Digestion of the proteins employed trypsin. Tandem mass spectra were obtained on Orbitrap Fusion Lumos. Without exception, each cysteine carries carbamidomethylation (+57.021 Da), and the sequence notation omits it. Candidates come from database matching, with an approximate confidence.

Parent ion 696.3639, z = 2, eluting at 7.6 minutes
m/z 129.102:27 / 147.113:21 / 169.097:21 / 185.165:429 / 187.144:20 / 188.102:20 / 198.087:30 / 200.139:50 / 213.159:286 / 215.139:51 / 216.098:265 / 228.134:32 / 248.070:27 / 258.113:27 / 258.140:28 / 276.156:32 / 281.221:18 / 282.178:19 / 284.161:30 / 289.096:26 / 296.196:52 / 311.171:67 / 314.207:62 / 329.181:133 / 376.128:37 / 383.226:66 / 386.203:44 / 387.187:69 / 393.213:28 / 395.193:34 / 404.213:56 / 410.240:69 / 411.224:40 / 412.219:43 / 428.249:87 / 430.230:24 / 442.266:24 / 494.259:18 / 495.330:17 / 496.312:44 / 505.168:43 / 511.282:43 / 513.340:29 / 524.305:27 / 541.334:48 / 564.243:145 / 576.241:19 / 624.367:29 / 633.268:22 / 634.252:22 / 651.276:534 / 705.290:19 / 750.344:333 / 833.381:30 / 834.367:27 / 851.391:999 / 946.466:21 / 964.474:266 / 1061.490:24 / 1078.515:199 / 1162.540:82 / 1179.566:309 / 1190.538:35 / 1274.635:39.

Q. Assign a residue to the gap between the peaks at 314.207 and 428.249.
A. The two peaks differ by 114.042; this matches asparagine (N), residue mass 114.043.

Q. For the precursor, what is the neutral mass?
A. Multiplying (m/z − 1.00728) by 2 gives a neutral mass of 1390.713 Da.

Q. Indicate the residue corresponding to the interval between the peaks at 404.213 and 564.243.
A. The residue matching the gap of 160.030 is cysteine (C) with carbamidomethylation, residue mass 160.031.

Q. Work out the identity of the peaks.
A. 129.102 y1-H2O | 147.113 y1 | 185.165 a2 | 187.144 internal LT-CO | 188.102 internal TN-CO | 198.087 internal TN-H2O | 200.139 internal NI-CO | 213.159 b2 | 215.139 internal LT | 216.098 internal TN | 228.134 internal NI | 248.070 internal SC | 276.156 y2 | 289.096 internal CQ | 296.196 b3-H2O | 311.171 internal LTN-H2O | 314.207 b3 | 329.181 internal LTN | 376.128 internal SCQ | 386.203 y3-H2O | 387.187 y3-NH3 | 404.213 y3 | 410.240 b4-H2O | 411.224 b4-NH3 | 428.249 b4 | 430.230 internal TNIT | 442.266 internal LTNI | 505.168 internal SCQE | 513.340 a5 | 524.305 b5-NH3 | 541.334 b5 | 564.243 y4 | 624.367 b6-H2O | 633.268 y5-H2O | 634.252 y5-NH3 | 651.276 y5 | 750.344 y6 | 833.381 y7-H2O | 834.367 y7-NH3 | 851.391 y7 | 946.466 y8-H2O | 964.474 y8 | 1061.490 y9-NH3 | 1078.515 y9 | 1162.540 y10-NH3 | 1179.566 y10 | 1274.635 y11-H2O

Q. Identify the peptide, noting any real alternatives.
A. VLTNITVSCQEK - confident

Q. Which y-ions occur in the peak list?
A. y1, y2, y3, y4, y5, y6, y7, y8, y9 and y10.